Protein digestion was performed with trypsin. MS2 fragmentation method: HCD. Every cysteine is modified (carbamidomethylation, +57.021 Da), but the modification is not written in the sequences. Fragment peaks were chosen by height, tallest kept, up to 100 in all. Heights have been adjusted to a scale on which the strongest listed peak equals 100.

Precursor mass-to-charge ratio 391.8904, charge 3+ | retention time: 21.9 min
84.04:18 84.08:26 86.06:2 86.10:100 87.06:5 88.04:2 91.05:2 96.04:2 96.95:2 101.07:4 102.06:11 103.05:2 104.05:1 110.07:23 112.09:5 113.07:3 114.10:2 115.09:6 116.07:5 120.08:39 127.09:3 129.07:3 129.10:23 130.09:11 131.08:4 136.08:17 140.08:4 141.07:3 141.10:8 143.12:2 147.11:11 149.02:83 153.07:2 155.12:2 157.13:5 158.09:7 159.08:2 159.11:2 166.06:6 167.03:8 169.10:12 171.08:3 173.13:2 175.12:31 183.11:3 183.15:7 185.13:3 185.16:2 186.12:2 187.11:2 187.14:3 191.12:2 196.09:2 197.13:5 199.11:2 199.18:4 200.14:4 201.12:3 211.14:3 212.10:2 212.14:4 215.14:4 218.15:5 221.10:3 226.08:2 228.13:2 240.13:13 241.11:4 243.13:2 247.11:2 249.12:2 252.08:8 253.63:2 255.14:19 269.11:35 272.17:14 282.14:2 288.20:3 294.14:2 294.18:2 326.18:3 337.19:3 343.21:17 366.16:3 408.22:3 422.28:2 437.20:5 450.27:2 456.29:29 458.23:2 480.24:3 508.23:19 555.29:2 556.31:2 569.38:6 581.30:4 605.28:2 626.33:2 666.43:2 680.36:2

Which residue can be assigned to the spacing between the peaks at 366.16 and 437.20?
The gap equals 71.04 and corresponds to alanine (A), which has a residue mass of 71.04.

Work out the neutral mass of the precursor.
The calculation (m/z − 1.00728) × 3 returns 1172.649 Da.

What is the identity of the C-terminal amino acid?
R, that is, arginine.

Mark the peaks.
86.10 imm L/I; 269.11 b2+; 175.12 y1+; 456.29 y4+; 110.07 imm H; 508.23 b5+; 255.14 y2-NH3+; 343.21 y3+; 272.17 y2+; 240.13 int PAA; 169.10 int PA; 141.10 int PA-CO; 183.15 int PL-CO; 158.09 y1-NH3+; 569.38 y5+; 437.20 b4+; 112.09 imm R-NH3; 157.13 int LA-CO; 241.11 a2+; 185.13 int LA; 326.18 y3-NH3+; 480.24 a5+; 211.14 int PL; 366.16 b3+; 337.19 int PAAP; 450.27 int PAAPL; 666.43 y6+; 294.14 b6-H2O++; 605.28 b6+; 104.05 imm M

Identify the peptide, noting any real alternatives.
  MHPAAPLLAPR | 99%

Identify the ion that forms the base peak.
Assignment for m/z 86.10: imm L/I, i.e. the immonium ion of leucine or isoleucine.